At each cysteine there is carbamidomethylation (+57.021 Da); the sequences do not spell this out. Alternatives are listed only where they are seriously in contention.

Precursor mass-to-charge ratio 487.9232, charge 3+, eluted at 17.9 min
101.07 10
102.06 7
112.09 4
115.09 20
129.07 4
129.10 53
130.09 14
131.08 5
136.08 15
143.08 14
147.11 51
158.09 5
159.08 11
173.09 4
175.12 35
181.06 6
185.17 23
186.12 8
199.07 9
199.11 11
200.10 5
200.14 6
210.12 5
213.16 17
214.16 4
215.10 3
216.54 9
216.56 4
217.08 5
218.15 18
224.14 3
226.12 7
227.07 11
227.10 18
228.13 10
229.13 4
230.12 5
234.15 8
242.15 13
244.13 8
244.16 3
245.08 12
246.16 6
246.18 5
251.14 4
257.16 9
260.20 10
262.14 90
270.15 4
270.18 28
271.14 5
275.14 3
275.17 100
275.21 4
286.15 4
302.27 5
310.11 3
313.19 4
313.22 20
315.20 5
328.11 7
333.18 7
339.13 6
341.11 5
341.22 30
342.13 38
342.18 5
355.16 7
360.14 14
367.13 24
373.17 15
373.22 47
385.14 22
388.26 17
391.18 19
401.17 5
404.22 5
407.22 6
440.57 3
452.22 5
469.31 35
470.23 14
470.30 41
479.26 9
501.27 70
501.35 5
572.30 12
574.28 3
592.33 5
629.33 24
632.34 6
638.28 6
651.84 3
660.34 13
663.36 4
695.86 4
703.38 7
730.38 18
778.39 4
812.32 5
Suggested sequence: AAGKEVQDATKESK
ID confidence: 0.90
Next best: n/a
PTMs: none | Molecular formula: C60H104N18O24 | Monoisotopic mass: 1460.7471 Da | Error: +0.5 ppm | Share of listed intensity explained: 16% | Cleavages seen: 8 of 13 | Protein match: Uncharacterized protein (Esi_0011_0154, D8LCQ4) | Location: 398-411 | Protein's organism: Ectocarpus siliculosus | Order not shown by the fragments: K4-Q7, T10-E12
Peak assignments: imm Q = 101.07, imm E = 102.06, a2+ = 115.09, y1-H2O+ = 129.10, y1-NH3+ = 130.09, b2+ = 143.08, y1+ = 147.11, y3-H2O++ = 173.09, b3+ = 200.10, y2+ = 234.15, b6-NH3++ = 270.15, y12+++ = 440.57, y5+ = 592.33, y12-NH3++ = 651.84, y12++ = 660.34, y6+ = 663.36, y13++ = 695.86, y7+ = 778.39

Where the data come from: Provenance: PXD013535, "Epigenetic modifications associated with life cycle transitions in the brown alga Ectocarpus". The sample is from Ectocarpus siliculosus. The sample: strain: Ec32; material: histones from isolated nuclei; extract: acid-extracted histones, SDS-PAGE gel band, protease digest. Digestion enzyme: trypsin. Recorded with HCD fragmentation (instrument: Q Exactive HF-X).